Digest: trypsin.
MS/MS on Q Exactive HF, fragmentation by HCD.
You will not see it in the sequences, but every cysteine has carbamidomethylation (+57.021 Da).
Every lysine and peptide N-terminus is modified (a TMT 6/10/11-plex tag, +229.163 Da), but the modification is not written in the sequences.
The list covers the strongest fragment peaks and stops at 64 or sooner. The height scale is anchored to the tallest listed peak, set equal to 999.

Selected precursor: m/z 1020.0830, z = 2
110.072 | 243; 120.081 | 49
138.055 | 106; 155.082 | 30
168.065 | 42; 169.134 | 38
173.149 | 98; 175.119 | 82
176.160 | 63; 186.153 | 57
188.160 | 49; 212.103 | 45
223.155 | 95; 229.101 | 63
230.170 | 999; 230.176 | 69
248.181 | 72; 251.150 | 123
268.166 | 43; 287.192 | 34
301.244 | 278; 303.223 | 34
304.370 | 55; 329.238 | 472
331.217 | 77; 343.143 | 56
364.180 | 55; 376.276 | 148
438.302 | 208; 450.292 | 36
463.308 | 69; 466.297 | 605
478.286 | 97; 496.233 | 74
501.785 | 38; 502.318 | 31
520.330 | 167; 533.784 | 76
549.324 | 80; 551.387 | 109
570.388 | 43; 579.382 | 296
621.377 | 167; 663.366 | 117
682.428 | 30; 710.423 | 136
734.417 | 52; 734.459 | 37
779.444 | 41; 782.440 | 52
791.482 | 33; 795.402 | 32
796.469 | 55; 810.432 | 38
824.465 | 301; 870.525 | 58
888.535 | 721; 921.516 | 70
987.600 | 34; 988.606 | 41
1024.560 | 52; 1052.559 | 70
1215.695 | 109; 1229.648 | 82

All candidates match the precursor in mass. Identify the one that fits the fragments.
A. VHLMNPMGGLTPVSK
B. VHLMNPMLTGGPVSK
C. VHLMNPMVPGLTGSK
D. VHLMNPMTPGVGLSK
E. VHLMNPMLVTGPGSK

Answer: C
Looking at matched b and y ions, we get 11 for A, 11 for B, 16 for C, 11 for D and 12 for E.

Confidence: confident, 99%
Labelled peaks: 230.170 = whole tag; 888.535 = y7; 466.297 = b2; 329.238 = b1; 824.465 = b5; 579.382 = b3; 301.244 = a1; 110.072 = immonium H; 438.302 = a2; 621.377 = y4; 520.330 = y3; 376.276 = y1; 710.423 = b4; 251.150 = int. HL; 551.387 = a3; 1215.695 = y10; 223.155 = int. HL-CO; 496.233 = int. HLMN; 921.516 = b6; 1052.559 = b7; 463.308 = y2; 229.101 = int. PM; 870.525 = y7-H2O; 343.143 = int. MNP; 796.469 = a5; 1024.560 = a7; 212.103 = int. NP; 268.166 = int. PGL; 988.606 = y8 iso1; 734.459 = y5; 987.600 = y8; 791.482 = y6; 502.318 = y3-H2O; 155.082 = int. PG; 682.428 = a4